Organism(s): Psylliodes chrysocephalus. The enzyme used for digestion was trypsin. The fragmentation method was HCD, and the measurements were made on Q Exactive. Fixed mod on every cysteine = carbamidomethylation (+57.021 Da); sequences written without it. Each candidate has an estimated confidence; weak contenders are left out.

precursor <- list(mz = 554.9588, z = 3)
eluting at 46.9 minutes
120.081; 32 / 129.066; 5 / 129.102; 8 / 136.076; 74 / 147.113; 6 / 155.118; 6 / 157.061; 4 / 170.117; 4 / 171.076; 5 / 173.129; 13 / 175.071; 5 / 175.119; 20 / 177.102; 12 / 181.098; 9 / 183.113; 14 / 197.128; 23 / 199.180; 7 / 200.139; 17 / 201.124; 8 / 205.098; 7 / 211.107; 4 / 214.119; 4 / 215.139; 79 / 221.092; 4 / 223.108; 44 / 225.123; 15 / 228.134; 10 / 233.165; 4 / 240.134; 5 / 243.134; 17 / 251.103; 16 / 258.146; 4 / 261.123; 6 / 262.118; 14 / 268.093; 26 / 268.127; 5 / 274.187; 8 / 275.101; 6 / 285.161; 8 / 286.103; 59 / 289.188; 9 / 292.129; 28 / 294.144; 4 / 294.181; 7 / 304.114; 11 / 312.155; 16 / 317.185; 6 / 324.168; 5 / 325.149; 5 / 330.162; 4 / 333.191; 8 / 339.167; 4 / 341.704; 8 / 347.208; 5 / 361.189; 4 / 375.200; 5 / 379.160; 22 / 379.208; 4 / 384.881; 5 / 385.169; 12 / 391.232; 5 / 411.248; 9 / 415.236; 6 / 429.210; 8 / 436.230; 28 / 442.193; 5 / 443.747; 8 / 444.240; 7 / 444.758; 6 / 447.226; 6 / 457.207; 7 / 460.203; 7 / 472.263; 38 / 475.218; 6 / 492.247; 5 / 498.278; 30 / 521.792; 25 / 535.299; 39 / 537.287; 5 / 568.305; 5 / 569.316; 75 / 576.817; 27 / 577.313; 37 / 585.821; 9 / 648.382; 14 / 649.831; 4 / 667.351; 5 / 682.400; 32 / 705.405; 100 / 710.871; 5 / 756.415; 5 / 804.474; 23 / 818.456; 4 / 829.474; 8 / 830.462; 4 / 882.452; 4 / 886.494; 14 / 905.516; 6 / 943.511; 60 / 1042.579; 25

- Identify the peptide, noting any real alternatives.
  ELSYQVGGFIASHVR, 0.99

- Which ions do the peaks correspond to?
  120.081 (immonium F) | 136.076 (immonium Y) | 173.129 (int(LS-CO)) | 175.119 (y1) | 177.102 (int(GF-CO)) | 183.113 (int(LS-H2O)) | 200.139 (int(QV-CO)) | 201.124 (int(LS)) | 205.098 (int(GF)) | 214.119 (int(VGG)) | 215.139 (a2) | 223.108 (int(SY-CO)) | 225.123 (b2-H2O) | 228.134 (int(QV)) | 243.134 (b2) | 251.103 (int(SY)) | 262.118 (int(GGF)) | 274.187 (y2) | 285.161 (y5++) | 292.129 (int(YQ)) | 312.155 (b3-H2O) | 324.168 (int(SHV)) | 330.162 (b3) | 333.191 (y6-NH3++) | 341.704 (y6++) | 361.189 (int(VGGF)) | 375.200 (int(GGFI)) | 379.160 (int(SYQ)) | 411.248 (y3) | 415.236 (y7++) | 443.747 (y8++) | 472.263 (y9++) | 475.218 (b4-H2O) | 492.247 (int(LSYQ)) | 498.278 (y4) | 521.792 (y10++) | 569.316 (y5) | 576.817 (y11-H2O++) | 577.313 (y11-NH3++) | 585.821 (y11++) | 667.351 (y12++) | 682.400 (y6) | 710.871 (y13++) | 829.474 (y7) | 886.494 (y8) | 943.511 (y9) | 1042.579 (y10)

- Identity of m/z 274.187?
  mz=274.187; ion=y2; description=the last 2 residues (VR), charge 1+

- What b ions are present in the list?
  b2 and b3.

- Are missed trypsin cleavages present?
  Count: 0.

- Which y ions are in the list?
  y1, y2, y3, y4, y5, y6, y7, y8, y9, y10, y11, y12 and y13.